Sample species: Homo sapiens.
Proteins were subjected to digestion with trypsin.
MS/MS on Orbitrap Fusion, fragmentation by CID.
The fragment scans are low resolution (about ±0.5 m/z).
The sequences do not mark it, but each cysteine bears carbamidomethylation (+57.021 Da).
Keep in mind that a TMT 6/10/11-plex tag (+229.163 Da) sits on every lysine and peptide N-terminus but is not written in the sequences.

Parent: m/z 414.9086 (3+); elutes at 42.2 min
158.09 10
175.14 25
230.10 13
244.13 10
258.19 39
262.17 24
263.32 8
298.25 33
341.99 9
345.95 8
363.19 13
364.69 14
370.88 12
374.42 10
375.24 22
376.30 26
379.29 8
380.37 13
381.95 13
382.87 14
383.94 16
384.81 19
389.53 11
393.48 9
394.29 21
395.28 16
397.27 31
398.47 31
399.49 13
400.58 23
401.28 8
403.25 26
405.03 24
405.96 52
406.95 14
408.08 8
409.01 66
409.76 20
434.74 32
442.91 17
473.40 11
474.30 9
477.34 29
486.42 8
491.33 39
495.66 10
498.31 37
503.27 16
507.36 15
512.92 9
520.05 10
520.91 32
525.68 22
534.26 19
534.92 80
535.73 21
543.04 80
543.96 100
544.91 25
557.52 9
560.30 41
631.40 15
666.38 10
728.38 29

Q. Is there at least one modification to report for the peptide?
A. The answer is no.

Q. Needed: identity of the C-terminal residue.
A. That is arginine (R).

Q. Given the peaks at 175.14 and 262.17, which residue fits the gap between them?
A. The gap amounts to 87.03; the matching residue is serine (S) at residue mass 87.03.

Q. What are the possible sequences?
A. ERPAGQLSR
Confidence: very strong

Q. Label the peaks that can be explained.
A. y(1)-NH3 158.09; y(1) 175.14; y(2)-H2O 244.13; b(2)^2 258.19; y(2) 262.17; y(7)^2 364.69; b(5)^2 370.88; y(3) 375.24; prec-H2O^3 409.01; b(6)^2 434.74; y(8)^2 442.91; b(7)^2 491.33; b(2)-NH3 498.31; y(4) 503.27; b(8)^2 534.92; y(5) 560.30; y(6) 631.40; y(7) 728.38

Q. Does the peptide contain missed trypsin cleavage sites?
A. Missed sites: 0.